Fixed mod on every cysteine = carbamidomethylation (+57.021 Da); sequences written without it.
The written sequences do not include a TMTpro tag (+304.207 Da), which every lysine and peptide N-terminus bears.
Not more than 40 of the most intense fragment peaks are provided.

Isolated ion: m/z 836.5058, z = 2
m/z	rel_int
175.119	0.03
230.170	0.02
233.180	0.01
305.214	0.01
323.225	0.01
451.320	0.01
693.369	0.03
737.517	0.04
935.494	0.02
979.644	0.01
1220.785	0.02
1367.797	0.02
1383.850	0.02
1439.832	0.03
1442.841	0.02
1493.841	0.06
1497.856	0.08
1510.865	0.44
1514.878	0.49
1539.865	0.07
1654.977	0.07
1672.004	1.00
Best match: KLEQLYNR 90%
Chemical formula: C63[13C]14H128N16[15N]4O20
Mass error: +0.3 ppm
Share of listed intensity explained: 47%
Order taken from the database: L2-E3, Q4-L5
Peak identities: y1 (175.119), cleaved tag (305.214), y5 (693.369), b1 (737.517), y7 (935.494), b3 (979.644), b5 (1220.785), b6 (1383.850), precursor (1672.004)

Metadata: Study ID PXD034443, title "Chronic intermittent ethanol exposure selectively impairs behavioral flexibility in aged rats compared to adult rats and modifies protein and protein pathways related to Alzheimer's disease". The sample derives from Rattus norvegicus. Experimental condition: material: hippocampus; time: aged (70 weeks old at start); tmt mix: ethanol gavage and water gavage rats; fraction: 14. Protease used: trypsin. Run on Q Exactive HF.